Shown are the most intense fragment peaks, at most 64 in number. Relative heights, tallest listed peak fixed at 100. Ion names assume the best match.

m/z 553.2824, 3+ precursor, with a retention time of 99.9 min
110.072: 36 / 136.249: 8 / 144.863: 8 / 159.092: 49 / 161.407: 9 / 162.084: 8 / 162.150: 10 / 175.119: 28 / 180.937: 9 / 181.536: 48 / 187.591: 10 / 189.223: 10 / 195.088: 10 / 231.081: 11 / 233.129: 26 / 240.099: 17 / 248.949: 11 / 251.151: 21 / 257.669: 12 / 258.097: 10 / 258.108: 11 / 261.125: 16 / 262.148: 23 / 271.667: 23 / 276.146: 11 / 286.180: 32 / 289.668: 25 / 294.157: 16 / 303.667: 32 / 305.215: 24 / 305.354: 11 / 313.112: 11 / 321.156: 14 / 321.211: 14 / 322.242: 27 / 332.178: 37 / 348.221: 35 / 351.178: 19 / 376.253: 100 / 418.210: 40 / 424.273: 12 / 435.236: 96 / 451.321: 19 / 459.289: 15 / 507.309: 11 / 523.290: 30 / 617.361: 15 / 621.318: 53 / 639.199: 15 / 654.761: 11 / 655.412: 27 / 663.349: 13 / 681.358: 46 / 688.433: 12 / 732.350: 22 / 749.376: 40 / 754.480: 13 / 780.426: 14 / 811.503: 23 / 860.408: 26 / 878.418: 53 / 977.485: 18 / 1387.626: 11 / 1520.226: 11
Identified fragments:
175.119: y1
435.236: y3
621.318: y4
749.376: y5
878.418: y6
977.485: y7
376.253: b1
523.290: b2
681.358: b4
780.426: b5
321.156: y2-NH3
418.210: y3-NH3
732.350: y5-NH3
860.408: y6-H2O
459.289: b2-CH4SO
617.361: b4-CH4SO
663.349: b4-H2O
233.129: internal-PY-CO
240.099: internal-EQ-H2O
258.108: internal-EQ
261.125: internal-PY
159.092: W immonium
305.215: whole tag
Proposed peptide: (+304.21)-AM(+15.99)TGVEQWPYR [very high]
Modifications: a TMTpro tag on the N-terminus and oxidation on M2; Formula: C68[13C]7H113N17[15N]2O21S; Monoisotopic mass: 1656.8255 Da; Error: -0.1 ppm; Matched intensity: 52%; Bond coverage: 8 of 10; Protein match: T-complex protein 1 subunit gamma (Cct3, P80318); Order taken from the database: T3-G4, P9-Y10

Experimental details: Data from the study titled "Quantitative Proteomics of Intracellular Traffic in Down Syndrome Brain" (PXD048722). In terms of species, the sample is from Mus musculus. Sample conditions: strain: Ts65Dn x B6C3F1 offspring; material: cerebral cortex synaptic fraction; extract: Triton-insoluble synaptic fraction. Digestion of the proteins employed trypsin. Spectrometer: Orbitrap Fusion.